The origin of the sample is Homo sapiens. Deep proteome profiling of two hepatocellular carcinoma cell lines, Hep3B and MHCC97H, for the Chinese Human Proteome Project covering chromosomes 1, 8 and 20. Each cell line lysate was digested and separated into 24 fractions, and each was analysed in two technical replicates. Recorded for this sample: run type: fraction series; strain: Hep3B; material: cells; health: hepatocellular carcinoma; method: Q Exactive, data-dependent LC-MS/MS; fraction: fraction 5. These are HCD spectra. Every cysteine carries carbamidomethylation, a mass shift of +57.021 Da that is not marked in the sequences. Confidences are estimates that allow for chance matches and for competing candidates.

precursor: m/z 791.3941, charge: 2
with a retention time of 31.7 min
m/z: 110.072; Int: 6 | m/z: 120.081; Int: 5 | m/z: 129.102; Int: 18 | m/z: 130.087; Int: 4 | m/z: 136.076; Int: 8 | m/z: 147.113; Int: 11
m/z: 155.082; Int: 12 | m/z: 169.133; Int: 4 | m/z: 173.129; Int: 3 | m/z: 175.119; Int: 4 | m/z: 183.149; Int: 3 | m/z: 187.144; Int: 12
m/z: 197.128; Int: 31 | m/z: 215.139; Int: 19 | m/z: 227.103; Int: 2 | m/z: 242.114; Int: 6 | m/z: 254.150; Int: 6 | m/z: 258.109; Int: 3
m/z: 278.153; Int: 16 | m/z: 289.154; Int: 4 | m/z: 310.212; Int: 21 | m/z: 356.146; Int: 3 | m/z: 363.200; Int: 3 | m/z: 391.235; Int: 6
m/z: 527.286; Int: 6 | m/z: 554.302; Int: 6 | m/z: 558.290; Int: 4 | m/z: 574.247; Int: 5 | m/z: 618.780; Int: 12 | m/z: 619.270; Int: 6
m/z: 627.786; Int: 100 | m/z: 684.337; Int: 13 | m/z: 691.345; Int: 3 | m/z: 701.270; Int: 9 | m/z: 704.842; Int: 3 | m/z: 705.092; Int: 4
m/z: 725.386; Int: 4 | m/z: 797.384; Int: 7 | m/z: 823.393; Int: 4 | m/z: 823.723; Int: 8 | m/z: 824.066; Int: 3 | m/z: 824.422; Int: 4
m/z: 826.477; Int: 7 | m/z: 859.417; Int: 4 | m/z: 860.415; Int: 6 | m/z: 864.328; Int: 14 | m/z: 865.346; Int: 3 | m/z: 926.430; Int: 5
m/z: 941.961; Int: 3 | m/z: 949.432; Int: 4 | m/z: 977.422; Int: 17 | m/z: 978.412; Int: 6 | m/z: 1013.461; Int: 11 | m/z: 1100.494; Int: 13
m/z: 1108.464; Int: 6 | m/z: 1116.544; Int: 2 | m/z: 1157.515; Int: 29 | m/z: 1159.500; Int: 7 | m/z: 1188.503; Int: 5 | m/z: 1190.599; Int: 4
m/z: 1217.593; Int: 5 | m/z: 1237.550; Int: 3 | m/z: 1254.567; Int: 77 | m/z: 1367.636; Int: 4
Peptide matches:
#1 LTLPGSSENEYIMK | confident, 99%
Precursor mass error: -1.2 ppm; Cleavages seen: 11 of 13; From protein: Exportin-2 (CSE1L, P55060); Location: 561-574; Precursor neutral mass: 1580.774 Da; Stretches of unproven order: L1-T2, N9-E10
Marked peaks: 129.102 y1-18; 130.087 y1-17; 136.076 imm Y; 147.113 y1; 155.082 int(PG); 187.144 a2; 197.128 b2-18; 215.139 b2; 242.114 int(PGS); 278.153 y2; 310.212 b3-18; 391.235 y3; 554.302 y4; 618.780 y11-18^2; 619.270 y11-17^2; 627.786 y11^2; 797.384 y6; 926.430 y7; 1013.461 y8; 1100.494 y9; 1157.515 y10; 1237.550 y11-17; 1254.567 y11